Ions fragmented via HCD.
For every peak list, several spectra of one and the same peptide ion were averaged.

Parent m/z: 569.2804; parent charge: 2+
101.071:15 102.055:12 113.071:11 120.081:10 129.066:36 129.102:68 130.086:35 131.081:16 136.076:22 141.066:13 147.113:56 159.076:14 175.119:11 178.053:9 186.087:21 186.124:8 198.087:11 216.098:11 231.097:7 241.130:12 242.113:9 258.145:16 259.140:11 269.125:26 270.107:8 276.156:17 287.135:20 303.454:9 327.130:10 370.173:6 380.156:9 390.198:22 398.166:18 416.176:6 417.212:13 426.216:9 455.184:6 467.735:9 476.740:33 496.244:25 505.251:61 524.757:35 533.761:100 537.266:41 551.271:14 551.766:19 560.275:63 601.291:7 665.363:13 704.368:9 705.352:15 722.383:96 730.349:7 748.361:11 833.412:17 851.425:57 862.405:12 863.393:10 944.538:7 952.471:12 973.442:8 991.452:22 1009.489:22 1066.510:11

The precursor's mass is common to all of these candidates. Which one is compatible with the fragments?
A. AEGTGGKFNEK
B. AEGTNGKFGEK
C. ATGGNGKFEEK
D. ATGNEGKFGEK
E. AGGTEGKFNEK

Answer: E, AGGTEGKFNEK. Looking at matched b and y ions, we get 14 for A, 9 for B, 10 for C, 8 for D and 22 for E.

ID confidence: 0.99
Marked peaks: 101.071 a(2); 102.055 E immonium; 120.081 F immonium; 129.066 b(2); 129.102 y(1)-H2O; 130.086 y(1)-NH3; 131.081 int GT-CO; 141.066 int GT-H2O; 147.113 y(1); 159.076 int GT; 186.087 b(3); 186.124 int GK; 198.087 int GGT-H2O; 216.098 int GGT; 231.097 int TE; 258.145 y(2)-H2O; 259.140 a(4); 269.125 b(4)-H2O; 276.156 y(2); 287.135 b(4); 390.198 y(3); 398.166 b(5)-H2O; 416.176 b(5); 417.212 y(7)-H2O++; 426.216 y(7)++; 455.184 b(6)-H2O; 467.735 y(8)-H2O++; 476.740 y(8)++; 505.251 y(9)++; 524.757 y(10)-H2O++; 533.761 y(10)++; 537.266 y(4); 560.275 prec-H2O++; 601.291 b(7); 665.363 y(5); 704.368 y(6)-H2O; 705.352 y(6)-NH3; 722.383 y(6); 730.349 b(8)-H2O; 748.361 b(8); 833.412 y(7)-H2O; 851.425 y(7); 862.405 b(9); 952.471 y(8); 973.442 b(10)-H2O; 991.452 b(10); 1009.489 y(9); 1066.510 y(10)